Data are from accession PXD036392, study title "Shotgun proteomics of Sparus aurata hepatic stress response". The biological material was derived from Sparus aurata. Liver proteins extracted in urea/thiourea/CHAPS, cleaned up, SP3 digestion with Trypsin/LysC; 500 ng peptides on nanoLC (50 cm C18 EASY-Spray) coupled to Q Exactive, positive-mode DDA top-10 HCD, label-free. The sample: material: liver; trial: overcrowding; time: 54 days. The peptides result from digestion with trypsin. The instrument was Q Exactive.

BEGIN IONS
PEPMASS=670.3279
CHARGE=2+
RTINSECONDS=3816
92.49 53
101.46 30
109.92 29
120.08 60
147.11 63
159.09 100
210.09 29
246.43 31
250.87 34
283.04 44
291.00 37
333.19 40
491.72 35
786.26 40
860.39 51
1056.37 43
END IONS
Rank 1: VRENMTEFWK
Reliability: 90%
Mods: none
Elemental formula: C60H90N16O17S
Precursor error: +1.6 ppm
Matched intensity: 44%
Cleavages seen: 3 of 9
Protein: phosphoethanolamine N-methyltransferase (pmt, A0A671VYI3)
Peak labels: y1 = 147.11, y2 = 333.19, b7 = 860.39, imm F = 120.08, imm W = 159.09